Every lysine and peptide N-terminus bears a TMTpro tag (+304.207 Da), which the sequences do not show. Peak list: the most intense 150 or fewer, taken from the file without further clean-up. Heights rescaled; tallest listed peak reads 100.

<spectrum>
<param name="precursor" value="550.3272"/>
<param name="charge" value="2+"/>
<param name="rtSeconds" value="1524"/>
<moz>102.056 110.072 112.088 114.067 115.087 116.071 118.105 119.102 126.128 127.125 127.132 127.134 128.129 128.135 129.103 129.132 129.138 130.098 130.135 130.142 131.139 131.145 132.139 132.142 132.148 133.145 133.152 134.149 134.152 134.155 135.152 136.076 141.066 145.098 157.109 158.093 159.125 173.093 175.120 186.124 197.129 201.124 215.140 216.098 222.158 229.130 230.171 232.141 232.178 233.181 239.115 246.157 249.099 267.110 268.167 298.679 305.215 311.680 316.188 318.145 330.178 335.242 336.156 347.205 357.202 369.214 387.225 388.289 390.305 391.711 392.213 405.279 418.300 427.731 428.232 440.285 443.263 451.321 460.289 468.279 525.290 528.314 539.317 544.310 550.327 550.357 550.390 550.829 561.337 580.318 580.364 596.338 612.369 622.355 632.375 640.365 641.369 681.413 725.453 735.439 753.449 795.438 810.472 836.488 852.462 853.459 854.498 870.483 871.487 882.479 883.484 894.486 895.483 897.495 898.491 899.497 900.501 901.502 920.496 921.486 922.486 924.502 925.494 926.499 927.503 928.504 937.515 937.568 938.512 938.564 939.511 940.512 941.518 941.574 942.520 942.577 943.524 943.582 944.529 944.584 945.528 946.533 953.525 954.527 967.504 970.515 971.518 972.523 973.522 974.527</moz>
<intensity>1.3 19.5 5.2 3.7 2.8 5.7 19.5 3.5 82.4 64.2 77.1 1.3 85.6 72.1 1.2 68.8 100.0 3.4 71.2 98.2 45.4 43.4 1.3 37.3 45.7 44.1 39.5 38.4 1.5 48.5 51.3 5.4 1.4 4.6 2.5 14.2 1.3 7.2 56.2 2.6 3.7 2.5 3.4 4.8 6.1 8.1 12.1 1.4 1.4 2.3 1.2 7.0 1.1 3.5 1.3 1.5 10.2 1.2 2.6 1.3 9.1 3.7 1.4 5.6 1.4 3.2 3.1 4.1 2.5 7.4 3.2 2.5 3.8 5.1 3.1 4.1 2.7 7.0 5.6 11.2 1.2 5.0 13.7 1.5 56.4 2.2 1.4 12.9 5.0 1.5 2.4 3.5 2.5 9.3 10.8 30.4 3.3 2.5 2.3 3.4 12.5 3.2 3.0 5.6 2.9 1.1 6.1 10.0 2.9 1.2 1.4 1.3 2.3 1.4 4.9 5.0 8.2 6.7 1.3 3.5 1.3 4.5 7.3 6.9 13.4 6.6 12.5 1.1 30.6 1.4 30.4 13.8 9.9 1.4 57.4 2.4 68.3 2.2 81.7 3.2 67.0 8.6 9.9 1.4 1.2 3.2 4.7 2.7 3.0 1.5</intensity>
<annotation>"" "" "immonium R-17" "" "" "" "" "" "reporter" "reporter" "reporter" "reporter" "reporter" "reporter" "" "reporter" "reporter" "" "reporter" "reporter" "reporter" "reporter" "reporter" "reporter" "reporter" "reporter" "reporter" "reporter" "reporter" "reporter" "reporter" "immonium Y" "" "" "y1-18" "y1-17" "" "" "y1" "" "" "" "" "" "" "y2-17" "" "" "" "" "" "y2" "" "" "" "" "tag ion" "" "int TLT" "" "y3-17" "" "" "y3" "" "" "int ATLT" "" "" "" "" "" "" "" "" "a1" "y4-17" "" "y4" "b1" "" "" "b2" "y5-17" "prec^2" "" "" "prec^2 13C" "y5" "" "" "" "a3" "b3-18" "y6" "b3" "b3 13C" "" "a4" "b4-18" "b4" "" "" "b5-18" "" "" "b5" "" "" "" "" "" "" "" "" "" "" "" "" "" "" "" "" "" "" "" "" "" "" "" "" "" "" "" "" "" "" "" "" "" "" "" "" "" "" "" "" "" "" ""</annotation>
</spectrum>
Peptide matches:
- YATLTAR, probability 0.99
Mods: only the fixed ones
Formula: C43[13C]7H83N11[15N]2O14
Error: +3.7 ppm
Share of listed intensity explained: 67%
Backbone bonds with an ion: 6 of 6
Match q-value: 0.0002
Protein: LIM and cysteine-rich domains protein 1 (Lmcd1, Q8VEE1)
Residues: 78-84
Precursor neutral mass: 1098.640 Da

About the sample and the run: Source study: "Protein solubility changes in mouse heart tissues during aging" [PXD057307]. Species: Mus musculus. Sample conditions: material: heart tissue; fraction: 40. The proteins underwent trypsin digestion. How were the spectra acquired? On Q Exactive HF, using HCD.